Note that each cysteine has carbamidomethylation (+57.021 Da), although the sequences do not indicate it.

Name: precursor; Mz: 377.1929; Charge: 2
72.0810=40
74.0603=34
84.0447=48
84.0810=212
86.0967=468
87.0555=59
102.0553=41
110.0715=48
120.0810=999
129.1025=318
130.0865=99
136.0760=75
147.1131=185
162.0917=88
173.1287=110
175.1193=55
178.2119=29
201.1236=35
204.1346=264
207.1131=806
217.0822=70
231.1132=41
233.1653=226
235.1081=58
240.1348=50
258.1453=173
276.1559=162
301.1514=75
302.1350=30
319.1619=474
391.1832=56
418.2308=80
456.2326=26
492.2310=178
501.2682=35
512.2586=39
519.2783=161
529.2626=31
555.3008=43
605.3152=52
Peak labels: immonium V = 72.0810, immonium T = 74.0603, immonium K-17 = 84.0810, immonium F = 120.0810, y1-18 = 129.1025, y1-17 = 130.0865, y1 = 147.1131, int(TV-28) = 173.1287, int(TV) = 201.1236, y2 = 204.1346, a2 = 207.1131, b2 = 235.1081, y3-18 = 301.1514, y3-17 = 302.1350, y3 = 319.1619, y4 = 418.2308, y5-18 = 501.2682, y5 = 519.2783
Potential peptides:
- SFTVN[Deamidated]GK - 99%
Elemental formula: C33H52N8O12
Monoisotopic mass: 752.3705 Da
Cleavages seen: 5 of 6
Order not fixed by the main ion series: S1-F2

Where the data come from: Source species: Borreliella burgdorferi. Sample details: run type: fraction series; strain: B31-5A4; extract: total proteome, high pH reversed-phase fractionation; fraction: fraction 6.